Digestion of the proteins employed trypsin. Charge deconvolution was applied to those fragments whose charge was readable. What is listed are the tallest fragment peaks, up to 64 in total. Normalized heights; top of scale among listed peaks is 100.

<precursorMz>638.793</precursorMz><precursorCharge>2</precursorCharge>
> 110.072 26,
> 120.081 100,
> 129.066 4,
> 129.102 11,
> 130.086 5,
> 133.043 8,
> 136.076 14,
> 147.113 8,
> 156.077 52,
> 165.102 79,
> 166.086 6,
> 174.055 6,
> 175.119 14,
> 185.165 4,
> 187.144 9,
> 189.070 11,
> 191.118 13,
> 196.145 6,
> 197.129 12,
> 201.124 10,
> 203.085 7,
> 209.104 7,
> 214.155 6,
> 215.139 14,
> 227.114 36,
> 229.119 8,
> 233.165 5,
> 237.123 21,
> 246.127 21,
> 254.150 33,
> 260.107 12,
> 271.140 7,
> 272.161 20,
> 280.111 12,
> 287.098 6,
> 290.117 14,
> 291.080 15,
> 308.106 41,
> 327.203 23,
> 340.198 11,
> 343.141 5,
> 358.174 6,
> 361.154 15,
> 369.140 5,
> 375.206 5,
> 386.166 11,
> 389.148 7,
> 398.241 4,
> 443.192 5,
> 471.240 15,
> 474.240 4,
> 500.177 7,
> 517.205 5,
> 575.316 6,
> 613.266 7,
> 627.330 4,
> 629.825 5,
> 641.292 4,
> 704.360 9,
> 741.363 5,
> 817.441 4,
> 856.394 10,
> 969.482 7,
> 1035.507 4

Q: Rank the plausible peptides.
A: FC(cam)IDNGVMIAH
Match probability: 99%

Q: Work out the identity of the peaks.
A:
ion	m/z
immonium H	110.072
immonium F	120.081
immonium C(cam)	133.043
y1	156.077
y2-H2O	209.104
y2	227.114
int NGV	271.140
a2	280.111
int DNG	287.098
b2	308.106
y3	340.198
int DNGV	386.166
int C(cam)ID	389.148
y4	471.240
y6	627.330
y8	856.394
y9	969.482